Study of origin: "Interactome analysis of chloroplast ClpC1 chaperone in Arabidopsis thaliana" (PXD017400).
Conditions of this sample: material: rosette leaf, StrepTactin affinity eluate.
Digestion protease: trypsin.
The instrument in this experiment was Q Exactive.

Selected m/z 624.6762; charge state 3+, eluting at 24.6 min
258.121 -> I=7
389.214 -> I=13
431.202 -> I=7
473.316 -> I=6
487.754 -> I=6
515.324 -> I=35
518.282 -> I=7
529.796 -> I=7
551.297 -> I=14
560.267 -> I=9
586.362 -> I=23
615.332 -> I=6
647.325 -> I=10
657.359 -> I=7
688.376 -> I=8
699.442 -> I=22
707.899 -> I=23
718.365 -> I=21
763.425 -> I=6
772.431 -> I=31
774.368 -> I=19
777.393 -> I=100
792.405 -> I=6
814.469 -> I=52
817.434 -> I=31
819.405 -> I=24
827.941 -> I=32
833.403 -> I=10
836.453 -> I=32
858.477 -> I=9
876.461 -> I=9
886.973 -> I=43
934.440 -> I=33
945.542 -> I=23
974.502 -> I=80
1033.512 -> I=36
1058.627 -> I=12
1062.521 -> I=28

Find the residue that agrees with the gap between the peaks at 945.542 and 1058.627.
The gap amounts to 113.085; the matching residue is leucine or isoleucine (L/I) at residue mass 113.084.

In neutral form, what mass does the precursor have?
Mass (neutral) 1871.007 Da, computed as (m/z − 1.00728) × 3.

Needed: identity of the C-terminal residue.
Lysine, symbol K.

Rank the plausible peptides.
VTQENLELKTQDALAAK (0.99)

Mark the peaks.
886.973 y16^2+ | 827.941 b15^2+ | 836.453 y15^2+ | 772.431 y14^2+ | 817.434 y8 | 707.899 y13^2+ | 945.542 y9 | 1058.627 y10 | 792.405 b14^2+ | 473.316 y5 | 763.425 y14-18^2+

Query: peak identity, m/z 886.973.
m/z: 886.973 | Ion: y16^2+ | Description: the last 16 residues (TQENLELKTQDALAAK), charge 2+

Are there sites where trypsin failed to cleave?
1 found, after K9.

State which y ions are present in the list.
y5, y8, y9, y10, y13, y14, y15 and y16.